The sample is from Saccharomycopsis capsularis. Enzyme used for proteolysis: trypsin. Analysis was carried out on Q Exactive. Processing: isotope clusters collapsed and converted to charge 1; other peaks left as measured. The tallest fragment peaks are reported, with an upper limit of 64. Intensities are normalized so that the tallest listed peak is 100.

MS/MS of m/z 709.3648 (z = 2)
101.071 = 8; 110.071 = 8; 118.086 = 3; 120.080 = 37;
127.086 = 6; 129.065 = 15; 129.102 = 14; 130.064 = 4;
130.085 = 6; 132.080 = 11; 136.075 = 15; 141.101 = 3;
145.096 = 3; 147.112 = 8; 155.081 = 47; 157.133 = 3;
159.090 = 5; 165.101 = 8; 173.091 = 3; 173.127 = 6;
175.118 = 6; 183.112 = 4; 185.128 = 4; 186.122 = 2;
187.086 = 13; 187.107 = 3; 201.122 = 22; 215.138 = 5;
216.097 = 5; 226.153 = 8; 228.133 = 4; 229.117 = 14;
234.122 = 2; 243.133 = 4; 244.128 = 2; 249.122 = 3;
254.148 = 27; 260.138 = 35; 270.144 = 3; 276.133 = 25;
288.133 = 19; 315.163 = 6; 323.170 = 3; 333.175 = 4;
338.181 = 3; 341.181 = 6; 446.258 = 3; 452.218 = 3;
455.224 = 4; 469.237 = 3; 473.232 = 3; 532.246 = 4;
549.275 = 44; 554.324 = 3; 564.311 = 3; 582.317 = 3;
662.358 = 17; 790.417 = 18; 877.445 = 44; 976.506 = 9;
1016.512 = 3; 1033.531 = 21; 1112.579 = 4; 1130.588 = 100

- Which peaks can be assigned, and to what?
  [(175.118, "y1+"), (338.181, "y2+"), (452.218, "y3+"), (549.275, "y4+"), (662.358, "y5+"), (790.417, "y6+"), (877.445, "y7+"), (976.506, "y8+"), (1033.531, "y9+"), (1130.588, "y10+"), (288.133, "b2+"), (532.246, "y4-NH3+"), (1016.512, "y9-NH3+"), (1112.579, "y10-H2O+"), (260.138, "a2+"), (127.086, "int PG-CO"), (155.081, "int PG"), (187.107, "int VS"), (216.097, "int SQ"), (244.128, "int GVS"), (254.148, "int PGV"), (315.163, "int VSQ"), (341.181, "int PGVS"), (469.237, "int PGVSQ"), (582.317, "int PGVSQL"), (101.071, "imm. Q"), (136.075, "imm. Y"), (159.090, "imm. W")]

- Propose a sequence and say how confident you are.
  TWPGVSQLPNYR
Est. probability: 99%

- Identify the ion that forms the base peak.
  The ion y10+ gives the peak at m/z 1130.588; it corresponds to the last 10 residues (PGVSQLPNYR), charge 1+.

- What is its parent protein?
  Negative regulator of the PHO system (DASC09_024510, A0AAV5QKA9, Saccharomycopsis crataegensis), residues 229 to 240.